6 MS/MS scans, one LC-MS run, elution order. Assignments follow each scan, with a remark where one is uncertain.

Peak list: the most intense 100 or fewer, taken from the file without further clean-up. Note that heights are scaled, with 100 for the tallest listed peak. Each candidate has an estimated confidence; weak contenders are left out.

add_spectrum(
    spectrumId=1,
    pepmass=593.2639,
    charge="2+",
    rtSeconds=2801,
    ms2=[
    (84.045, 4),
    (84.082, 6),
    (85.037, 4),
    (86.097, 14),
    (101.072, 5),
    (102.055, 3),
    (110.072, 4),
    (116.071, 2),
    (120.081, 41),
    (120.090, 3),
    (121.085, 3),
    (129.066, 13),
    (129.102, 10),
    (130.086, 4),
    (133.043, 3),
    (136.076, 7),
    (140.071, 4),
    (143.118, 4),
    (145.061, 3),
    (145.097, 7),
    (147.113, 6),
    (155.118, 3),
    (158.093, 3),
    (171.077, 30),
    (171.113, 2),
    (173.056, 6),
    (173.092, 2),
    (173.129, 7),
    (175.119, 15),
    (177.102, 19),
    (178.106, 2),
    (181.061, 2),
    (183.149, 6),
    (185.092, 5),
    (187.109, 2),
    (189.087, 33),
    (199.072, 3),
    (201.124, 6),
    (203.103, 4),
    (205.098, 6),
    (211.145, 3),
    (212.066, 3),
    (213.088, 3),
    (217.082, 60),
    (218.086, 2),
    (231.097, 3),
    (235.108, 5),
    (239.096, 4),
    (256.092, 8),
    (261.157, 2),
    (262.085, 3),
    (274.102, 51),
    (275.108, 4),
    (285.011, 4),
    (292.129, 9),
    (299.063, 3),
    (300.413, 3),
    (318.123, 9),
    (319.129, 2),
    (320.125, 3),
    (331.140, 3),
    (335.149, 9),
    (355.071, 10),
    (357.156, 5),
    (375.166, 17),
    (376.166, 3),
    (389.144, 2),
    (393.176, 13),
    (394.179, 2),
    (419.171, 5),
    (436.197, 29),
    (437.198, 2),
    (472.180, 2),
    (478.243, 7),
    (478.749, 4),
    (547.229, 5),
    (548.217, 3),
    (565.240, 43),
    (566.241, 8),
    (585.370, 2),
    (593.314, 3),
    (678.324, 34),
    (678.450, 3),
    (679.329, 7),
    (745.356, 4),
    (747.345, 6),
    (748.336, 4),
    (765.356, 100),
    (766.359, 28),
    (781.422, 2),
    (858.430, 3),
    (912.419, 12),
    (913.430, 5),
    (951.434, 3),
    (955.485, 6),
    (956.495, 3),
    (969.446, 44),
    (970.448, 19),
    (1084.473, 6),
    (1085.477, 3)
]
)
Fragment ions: no assignments
Putative peptide: no reliable match
Precursor neutral mass: 1184.513 Da

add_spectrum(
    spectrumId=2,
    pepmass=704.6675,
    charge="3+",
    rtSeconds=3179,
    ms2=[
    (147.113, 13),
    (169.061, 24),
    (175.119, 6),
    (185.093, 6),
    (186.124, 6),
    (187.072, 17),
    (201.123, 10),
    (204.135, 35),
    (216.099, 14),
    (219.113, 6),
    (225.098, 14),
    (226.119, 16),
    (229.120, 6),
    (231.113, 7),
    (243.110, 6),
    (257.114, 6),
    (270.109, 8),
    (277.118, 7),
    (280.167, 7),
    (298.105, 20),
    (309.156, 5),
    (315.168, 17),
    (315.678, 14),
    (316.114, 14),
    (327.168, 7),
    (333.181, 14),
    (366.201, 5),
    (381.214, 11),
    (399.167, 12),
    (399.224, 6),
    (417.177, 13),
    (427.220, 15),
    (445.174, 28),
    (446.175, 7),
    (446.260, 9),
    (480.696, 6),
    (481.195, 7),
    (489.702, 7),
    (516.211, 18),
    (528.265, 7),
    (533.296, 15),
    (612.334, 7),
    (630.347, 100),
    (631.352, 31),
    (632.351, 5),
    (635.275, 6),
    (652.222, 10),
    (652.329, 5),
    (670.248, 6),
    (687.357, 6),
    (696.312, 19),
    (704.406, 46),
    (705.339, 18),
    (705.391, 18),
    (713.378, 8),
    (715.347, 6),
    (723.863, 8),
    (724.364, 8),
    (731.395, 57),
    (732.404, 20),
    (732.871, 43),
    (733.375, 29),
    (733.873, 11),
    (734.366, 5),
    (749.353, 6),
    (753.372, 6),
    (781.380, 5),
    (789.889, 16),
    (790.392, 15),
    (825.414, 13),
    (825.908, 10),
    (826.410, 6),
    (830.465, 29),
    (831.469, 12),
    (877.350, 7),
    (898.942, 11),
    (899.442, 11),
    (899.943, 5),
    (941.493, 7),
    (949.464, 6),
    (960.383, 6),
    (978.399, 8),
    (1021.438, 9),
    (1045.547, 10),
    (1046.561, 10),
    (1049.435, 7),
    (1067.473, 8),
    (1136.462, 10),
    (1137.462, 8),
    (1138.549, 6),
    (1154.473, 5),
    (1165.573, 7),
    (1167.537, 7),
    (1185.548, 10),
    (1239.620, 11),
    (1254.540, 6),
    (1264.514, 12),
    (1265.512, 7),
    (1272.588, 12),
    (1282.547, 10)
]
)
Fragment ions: no assignments
Putative peptide: no reliable match
Precursor neutral mass: 2110.981 Da

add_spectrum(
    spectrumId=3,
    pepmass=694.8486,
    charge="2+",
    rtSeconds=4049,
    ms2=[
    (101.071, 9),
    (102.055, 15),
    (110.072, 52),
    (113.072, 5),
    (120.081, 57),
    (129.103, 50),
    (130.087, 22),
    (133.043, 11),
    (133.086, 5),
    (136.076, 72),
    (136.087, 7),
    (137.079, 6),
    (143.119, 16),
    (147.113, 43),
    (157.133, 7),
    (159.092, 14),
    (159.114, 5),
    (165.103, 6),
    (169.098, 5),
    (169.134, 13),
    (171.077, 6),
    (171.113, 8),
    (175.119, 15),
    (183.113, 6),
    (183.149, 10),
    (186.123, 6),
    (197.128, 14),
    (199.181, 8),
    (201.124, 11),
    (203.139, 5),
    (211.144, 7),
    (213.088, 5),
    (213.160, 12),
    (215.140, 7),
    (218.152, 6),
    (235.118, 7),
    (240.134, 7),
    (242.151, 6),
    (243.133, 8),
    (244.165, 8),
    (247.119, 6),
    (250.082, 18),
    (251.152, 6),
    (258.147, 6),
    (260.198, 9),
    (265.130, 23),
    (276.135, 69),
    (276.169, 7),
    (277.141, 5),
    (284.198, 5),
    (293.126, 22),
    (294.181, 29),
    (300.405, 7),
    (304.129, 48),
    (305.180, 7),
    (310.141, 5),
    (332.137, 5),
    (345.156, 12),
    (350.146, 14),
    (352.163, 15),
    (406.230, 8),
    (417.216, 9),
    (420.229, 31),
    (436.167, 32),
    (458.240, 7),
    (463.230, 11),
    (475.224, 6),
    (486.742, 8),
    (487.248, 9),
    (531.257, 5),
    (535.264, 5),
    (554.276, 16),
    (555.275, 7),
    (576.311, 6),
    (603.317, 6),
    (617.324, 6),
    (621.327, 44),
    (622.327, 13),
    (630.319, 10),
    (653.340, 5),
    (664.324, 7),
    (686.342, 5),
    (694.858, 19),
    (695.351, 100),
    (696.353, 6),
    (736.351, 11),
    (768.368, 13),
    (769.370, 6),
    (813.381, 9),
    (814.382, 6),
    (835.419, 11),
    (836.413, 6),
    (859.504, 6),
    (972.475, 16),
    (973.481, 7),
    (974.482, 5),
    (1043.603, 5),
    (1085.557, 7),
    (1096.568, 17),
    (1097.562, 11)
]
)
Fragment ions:
F immonium 120.081
H immonium 110.072
y1-H2O 129.103
y1 147.113
a2 265.130
b2 293.126
y1-NH3 130.087
y10 1096.568
E immonium 102.055
b3 350.146
b4 463.230
y2-NH3 201.124
y10 isotope 1097.562
y7 813.381
y4 406.230
y3 305.180
y11++ 617.324
y2 218.152
y7 isotope 814.382
b5 576.311
internal GLI 284.198
prec-NH3++ 686.342
b3-H2O 332.137
y5 535.264
Putative peptide: [Delta:H(2)C(2)]-EHGLIFMETSAK
Match confidence: moderate, 80%
Precursor neutral mass: 1387.683 Da

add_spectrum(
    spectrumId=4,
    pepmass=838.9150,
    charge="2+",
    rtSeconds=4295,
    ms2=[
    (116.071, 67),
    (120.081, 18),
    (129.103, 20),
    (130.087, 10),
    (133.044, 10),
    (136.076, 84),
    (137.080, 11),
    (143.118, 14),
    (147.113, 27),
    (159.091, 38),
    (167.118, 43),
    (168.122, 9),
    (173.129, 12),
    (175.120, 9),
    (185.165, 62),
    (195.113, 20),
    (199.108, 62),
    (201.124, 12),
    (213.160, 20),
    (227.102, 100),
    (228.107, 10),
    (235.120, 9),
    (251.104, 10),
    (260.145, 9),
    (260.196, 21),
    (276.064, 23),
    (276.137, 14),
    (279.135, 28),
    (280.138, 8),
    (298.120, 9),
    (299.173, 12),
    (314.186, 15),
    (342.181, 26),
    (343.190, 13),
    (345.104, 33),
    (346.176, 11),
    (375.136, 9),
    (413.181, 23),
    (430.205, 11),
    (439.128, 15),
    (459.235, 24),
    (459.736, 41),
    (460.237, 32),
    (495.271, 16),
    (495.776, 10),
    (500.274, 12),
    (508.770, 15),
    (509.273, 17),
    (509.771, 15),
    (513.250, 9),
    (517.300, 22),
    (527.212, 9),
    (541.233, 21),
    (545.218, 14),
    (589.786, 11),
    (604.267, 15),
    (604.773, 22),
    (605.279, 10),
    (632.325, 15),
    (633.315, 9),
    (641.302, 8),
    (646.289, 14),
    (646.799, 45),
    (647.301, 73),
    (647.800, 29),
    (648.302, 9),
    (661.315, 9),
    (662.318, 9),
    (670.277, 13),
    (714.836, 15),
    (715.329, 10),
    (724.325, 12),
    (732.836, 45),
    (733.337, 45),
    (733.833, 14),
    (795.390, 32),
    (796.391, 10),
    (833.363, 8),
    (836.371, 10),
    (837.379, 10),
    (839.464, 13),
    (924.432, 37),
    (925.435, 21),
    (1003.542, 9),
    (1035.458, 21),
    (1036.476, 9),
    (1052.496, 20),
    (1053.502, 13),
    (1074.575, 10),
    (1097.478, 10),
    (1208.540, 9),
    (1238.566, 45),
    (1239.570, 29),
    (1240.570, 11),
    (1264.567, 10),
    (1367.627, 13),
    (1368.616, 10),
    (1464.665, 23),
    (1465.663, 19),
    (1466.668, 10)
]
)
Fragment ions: no assignments
Putative peptide: none found
Precursor neutral mass: 1675.815 Da

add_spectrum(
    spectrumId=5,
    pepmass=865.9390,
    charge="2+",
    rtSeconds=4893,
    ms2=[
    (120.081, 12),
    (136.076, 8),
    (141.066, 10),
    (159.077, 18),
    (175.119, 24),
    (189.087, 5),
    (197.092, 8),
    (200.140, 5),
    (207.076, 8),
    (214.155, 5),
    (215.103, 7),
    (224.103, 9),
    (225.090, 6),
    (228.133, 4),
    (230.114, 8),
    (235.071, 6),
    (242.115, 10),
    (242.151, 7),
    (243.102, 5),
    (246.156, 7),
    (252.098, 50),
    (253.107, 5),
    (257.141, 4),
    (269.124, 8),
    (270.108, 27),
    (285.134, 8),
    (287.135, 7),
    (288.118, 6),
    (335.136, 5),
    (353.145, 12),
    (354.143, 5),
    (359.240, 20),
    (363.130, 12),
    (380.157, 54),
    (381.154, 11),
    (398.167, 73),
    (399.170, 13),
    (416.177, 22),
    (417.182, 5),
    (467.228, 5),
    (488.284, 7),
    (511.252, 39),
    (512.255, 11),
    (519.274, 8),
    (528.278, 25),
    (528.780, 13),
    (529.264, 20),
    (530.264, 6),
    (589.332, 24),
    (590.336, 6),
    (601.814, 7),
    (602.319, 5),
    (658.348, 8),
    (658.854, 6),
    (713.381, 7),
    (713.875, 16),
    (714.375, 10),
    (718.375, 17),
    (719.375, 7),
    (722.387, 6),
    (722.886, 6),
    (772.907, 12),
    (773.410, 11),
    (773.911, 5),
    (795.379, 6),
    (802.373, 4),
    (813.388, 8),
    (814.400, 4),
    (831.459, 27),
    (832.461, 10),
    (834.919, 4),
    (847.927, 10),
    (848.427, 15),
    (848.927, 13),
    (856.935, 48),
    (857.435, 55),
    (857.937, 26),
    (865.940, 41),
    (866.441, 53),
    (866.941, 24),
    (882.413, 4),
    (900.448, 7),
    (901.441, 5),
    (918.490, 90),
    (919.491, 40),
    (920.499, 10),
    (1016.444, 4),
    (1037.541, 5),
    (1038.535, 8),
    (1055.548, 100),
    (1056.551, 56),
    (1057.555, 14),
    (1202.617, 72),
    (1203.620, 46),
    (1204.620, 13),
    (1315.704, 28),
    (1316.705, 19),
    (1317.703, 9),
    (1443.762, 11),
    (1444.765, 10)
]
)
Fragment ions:
y9 1055.548
y8 918.490
b3-H2O 398.167
y10 1202.617
y9 isotope 1056.551
prec-NH3++ 857.435
prec++ isotope 866.441
prec-H2O++ 856.935
y10 isotope 1203.620
prec++ 865.940
y8 isotope 919.491
b4-H2O 511.252
y11 1315.704
b2-H2O 270.108
y7 831.459
prec-NH3++ isotope 857.937
y9++ 528.278
prec++ 2nd isotope 866.941
y5 589.332
y1 175.119
b3 416.177
b4 529.264
y3 359.240
y11 isotope 1316.705
a1 159.077
y6 718.375
y12-NH3++ 713.875
y9 2nd isotope 1057.555
y10 2nd isotope 1204.620
b3-H2O isotope 399.170
y9++ isotope 528.780
y13++ 772.907
F immonium 120.081
y12 1443.762
b4-H2O isotope 512.255
y13++ isotope 773.410
y12-NH3++ isotope 714.375
y12 isotope 1444.765
y7 isotope 832.461
y8 2nd isotope 920.499
y11 2nd isotope 1317.703
internal FH 285.134
b6 813.388
internal TQ 230.114
y9-H2O++ 519.274
y6 isotope 719.375
internal QL 242.151
y12-H2O++ 713.381
y10++ 601.814
y2 246.156
y4 488.284
y12++ isotope 722.886
y12++ 722.387
b2 288.118
b4 isotope 530.264
y5 isotope 590.336
b6-H2O 795.379
y10++ isotope 602.319
b3 isotope 417.182
y9-H2O 1037.541
internal HSLE 467.228
internal QL-CO 214.155
y13++ 2nd isotope 773.911
internal FH-CO 257.141
b7-H2O 882.413
Putative peptide: [Carbamidomethyl]-ETQLFHSLETELAR
Match confidence: strong, 90%
Chemical formula: C75H119N21O26 | Precursor error: -0.0 ppm | Matched intensity: 80% | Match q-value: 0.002 | Precursor neutral mass: 1729.863 Da

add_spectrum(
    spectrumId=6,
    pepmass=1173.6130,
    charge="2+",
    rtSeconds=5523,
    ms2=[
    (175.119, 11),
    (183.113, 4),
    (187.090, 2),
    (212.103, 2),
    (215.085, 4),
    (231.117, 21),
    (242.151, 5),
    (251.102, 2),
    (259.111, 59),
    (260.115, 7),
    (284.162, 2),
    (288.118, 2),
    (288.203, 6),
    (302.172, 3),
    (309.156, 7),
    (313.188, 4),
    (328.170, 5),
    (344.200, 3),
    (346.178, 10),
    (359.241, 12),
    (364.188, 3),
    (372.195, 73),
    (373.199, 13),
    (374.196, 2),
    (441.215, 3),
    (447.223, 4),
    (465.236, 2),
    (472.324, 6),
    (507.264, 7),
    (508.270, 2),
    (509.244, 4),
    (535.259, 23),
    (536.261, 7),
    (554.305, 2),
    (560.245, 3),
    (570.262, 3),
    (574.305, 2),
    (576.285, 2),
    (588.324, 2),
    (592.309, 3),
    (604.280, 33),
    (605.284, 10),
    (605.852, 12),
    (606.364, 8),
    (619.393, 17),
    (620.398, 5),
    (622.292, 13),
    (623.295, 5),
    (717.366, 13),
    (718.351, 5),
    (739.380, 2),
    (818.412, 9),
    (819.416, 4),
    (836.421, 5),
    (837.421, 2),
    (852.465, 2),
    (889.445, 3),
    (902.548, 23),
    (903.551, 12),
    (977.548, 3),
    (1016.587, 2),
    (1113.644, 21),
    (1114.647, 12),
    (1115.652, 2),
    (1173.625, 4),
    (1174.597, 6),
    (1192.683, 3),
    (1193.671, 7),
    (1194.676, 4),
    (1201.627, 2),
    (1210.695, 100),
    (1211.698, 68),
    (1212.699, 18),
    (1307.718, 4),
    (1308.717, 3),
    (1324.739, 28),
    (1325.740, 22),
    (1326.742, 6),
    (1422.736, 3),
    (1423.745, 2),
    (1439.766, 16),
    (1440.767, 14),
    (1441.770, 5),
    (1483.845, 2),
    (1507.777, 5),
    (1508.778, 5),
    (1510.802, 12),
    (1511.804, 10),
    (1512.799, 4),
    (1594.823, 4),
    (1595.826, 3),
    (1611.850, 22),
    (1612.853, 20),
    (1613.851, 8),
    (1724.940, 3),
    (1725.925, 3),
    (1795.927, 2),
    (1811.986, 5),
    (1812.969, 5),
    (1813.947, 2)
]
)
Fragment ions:
y11 1210.695
b3 372.195
y11 isotope 1211.698
b2 259.111
b5-H2O 604.280
y12 1324.739
y8 902.548
b4 535.259
y15 1611.850
y12 isotope 1325.740
a2 231.117
y10 1113.644
y15 isotope 1612.853
y11 2nd isotope 1212.699
y5 619.393
y13 1439.766
y13 isotope 1440.767
b5 622.292
b3 isotope 373.199
b6-H2O 717.366
y14 1510.802
y11++ 605.852
y3 359.241
y10 isotope 1114.647
y8 isotope 903.551
y1 175.119
y14 isotope 1511.804
b5-H2O isotope 605.284
internal LYS-H2O 346.178
b7-H2O 818.412
y15 2nd isotope 1613.851
b2 isotope 260.115
b4 isotope 536.261
internal NPP 309.156
y11-NH3 1193.671
a4 507.264
y2 288.203
y12 2nd isotope 1326.742
y4 472.324
b7 836.421
y13 2nd isotope 1441.770
b5 isotope 623.295
y5 isotope 620.398
b7-H2O isotope 819.416
y12-NH3 1307.718
y15-NH3 1594.823
y11-NH3 isotope 1194.676
y14 2nd isotope 1512.799
y16 1724.940
y15-NH3 isotope 1595.826
internal LYS 364.188
internal PPNPSV 592.309
a3 344.200
b8-H2O 889.445
y13-NH3 1422.736
y12-NH3 isotope 1308.717
internal SIT 302.172
y11-H2O 1192.683
internal YSIT 465.236
internal YS 251.102
y10 2nd isotope 1115.652
b7 isotope 837.421
internal PSV 284.162
a4 isotope 508.270
internal NP 212.103
y13-NH3 isotope 1423.745
internal TAD 288.118
y9 1016.587
Putative peptide: [Delta:H(2)C(2)]-TMLYSITADNPPNPSVFIALR
Match confidence: strong, 85%
Precursor error: +1.1 ppm | Matched intensity: 89% | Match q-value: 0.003 | Precursor neutral mass: 2345.211 Da

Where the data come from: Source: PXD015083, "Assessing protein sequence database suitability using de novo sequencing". Conditions of this sample: organism: Leucoraja erinacea (little skate); material: ampullae of Lorenzini hydrogel; extract: tryptic digest, MCX solid phase extraction. The proteins were cleaved with trypsin. Which fragmentation method? HCD.